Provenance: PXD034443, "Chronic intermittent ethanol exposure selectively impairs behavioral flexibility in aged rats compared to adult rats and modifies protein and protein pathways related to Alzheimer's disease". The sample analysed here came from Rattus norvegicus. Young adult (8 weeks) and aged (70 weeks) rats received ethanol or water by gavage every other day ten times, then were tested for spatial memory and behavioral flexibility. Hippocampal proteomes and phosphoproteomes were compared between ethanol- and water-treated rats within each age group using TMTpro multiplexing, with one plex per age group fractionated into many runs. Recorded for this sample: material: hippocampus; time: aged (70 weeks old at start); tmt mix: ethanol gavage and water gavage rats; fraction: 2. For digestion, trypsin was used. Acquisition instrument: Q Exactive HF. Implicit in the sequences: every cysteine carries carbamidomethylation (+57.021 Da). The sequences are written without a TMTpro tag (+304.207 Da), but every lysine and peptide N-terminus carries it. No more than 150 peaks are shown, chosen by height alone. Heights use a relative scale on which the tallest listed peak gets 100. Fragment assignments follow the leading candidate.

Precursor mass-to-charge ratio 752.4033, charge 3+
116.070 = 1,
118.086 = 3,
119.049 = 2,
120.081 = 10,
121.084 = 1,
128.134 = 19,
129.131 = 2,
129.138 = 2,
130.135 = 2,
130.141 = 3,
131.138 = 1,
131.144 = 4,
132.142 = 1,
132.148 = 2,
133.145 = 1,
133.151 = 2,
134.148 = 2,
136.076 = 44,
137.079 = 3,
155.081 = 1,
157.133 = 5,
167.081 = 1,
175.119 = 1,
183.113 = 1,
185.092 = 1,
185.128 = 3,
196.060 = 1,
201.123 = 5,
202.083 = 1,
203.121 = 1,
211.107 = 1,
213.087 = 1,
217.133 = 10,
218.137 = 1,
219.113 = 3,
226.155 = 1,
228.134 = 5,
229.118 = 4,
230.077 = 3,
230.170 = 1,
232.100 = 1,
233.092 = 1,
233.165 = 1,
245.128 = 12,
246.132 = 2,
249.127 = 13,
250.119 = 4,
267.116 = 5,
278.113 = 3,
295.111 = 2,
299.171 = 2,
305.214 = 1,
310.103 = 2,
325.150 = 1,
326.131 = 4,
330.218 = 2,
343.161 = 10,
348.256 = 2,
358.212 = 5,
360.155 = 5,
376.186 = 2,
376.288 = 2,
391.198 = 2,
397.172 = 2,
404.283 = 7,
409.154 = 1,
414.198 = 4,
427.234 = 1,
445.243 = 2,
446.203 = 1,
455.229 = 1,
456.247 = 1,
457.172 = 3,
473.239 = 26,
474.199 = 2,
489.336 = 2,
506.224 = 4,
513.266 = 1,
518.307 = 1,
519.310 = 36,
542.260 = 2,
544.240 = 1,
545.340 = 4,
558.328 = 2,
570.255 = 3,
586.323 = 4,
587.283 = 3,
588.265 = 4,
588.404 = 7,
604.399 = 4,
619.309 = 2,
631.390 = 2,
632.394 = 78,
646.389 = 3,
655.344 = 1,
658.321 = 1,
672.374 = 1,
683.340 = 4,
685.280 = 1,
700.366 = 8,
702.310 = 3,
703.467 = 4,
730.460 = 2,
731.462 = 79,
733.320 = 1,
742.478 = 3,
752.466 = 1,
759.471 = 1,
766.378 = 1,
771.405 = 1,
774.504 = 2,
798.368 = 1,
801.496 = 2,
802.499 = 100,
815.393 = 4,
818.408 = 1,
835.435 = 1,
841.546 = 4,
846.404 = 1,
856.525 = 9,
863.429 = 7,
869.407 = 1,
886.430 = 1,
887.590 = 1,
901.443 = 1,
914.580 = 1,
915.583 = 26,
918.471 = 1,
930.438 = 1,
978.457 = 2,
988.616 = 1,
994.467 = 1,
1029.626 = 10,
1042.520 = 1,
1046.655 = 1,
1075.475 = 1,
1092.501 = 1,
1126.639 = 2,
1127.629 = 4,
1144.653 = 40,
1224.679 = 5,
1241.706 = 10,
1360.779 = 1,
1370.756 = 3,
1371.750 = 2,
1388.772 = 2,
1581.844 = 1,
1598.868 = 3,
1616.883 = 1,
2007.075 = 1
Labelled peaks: 118.086 y1; 249.127 y2; 404.283 b1; 519.310 b2; 632.394 b3; 731.462 b4; 802.499 b5; 915.583 b6; 1029.626 b7; 1144.653 b8; 1241.706 b9; 1388.772 b10; 1616.883 b12; 2007.075 b15; 1126.639 b8-H2O; 1127.629 b8-NH3; 1224.679 b9-NH3; 1370.756 b10-H2O; 1598.868 b12-H2O; 376.288 a1; 604.399 a3; 703.467 a4; 774.504 a5; 887.590 a6; 1360.779 a10; 157.133 int(AI-CO); 185.092 int(DP-CO); 185.128 int(AI); 201.123 int(DI-CO); 202.083 int(ND-CO); 213.087 int(DP); 217.133 int(PF-CO); 228.134 int(IN); 229.118 int(DI); 230.077 int(ND); 245.128 int(PF); 250.119 int(NY-CO); 267.116 int(YM-CO); 278.113 int(NY); 295.111 int(YM); 299.171 int(AIN); 343.161 int(IND); 358.212 int(PFI); 360.155 int(DPF); 376.186 int(FID); 391.198 int(LNY); 409.154 int(NYM); 414.198 int(AIND); 456.247 int(IDLN); 473.239 int(DPFI); 474.199 int(NDPF); 506.224 int(DLNY); 586.323 int(PFIDL); 700.366 int(PFIDLN); 120.081 imm(F); 136.076 imm(Y); 305.214 cleaved tag; 128.134 reporter ion; 129.131 reporter ion; 129.138 reporter ion; 130.135 reporter ion; 130.141 reporter ion; 131.138 reporter ion; 131.144 reporter ion; 132.142 reporter ion; 132.148 reporter ion; 133.145 reporter ion; 133.151 reporter ion; 134.148 reporter ion; 121.084 imm(F) isotope; 137.079 imm(Y) isotope; 218.137 int(PF-CO) isotope; 246.132 int(PF) isotope; 1371.750 b10-H2O isotope
Plausible peptides:
1. VDIVAINDPFIDLNYMV - firm, 99%
Theoretical neutral mass: 2254.1880 Da
Precursor mass error: +0.0 ppm
Bond coverage: 13 of 16
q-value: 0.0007
Cleavage: one end was not made by the enzyme
Order not shown by the fragments: I11-D12, L13-Y15